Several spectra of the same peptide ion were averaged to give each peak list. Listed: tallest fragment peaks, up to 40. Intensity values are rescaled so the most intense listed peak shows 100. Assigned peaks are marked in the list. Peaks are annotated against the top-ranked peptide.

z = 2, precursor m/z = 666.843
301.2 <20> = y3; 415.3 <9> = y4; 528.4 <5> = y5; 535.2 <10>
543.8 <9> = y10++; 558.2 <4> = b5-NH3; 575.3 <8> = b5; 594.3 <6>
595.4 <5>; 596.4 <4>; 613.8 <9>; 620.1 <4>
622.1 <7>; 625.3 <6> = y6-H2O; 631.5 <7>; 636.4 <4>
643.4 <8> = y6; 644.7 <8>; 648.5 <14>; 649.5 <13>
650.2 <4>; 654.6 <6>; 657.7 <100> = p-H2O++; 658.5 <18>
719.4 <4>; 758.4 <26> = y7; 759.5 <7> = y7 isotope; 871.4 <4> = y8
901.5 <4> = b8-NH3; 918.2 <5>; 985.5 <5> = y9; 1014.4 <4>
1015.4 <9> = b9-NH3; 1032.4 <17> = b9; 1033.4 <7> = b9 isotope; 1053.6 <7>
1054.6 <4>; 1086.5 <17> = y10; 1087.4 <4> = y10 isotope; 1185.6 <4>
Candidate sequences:
#1 VFTNIDDLNPGK	0.99
Modified residues: none | Molecular formula: C59H93N15O20 | Theoretical neutral mass: 1331.6721 Da | Bonds covered: 8 of 11 | Species: Schizosaccharomyces pombe

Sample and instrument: Taxon: Schizosaccharomyces pombe. The spectra were recorded with CID fragmentation. Fragment tolerance: 0.5 m/z.